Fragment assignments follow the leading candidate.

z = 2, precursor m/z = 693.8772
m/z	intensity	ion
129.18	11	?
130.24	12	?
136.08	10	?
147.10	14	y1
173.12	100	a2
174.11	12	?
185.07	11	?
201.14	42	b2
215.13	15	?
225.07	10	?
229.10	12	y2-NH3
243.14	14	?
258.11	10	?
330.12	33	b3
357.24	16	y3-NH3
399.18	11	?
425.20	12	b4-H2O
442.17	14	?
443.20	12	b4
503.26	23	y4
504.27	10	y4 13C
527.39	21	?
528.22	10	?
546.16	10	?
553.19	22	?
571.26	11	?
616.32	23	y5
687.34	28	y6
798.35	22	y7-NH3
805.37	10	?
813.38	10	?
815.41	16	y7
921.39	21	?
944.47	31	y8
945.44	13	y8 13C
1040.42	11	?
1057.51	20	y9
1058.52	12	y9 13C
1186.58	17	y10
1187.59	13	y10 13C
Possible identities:
  TVELEQALEQVK [high]
Mods: none; Chemical formula: C60H103N15O22; Precursor mass error: -0.3 ppm; Cleavages seen: 8 of 11; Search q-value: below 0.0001; Protein: histidine kinase (Tery_4155, Q10X62); Protein positions: 139-150

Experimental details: The sample under study is from Trichodesmium erythraeum IMS101. Sample details: strain: IMS101. Cleavage enzyme: trypsin. The peptides were measured on Orbitrap Fusion. MS2 resolution: low (0.5 m/z tolerance).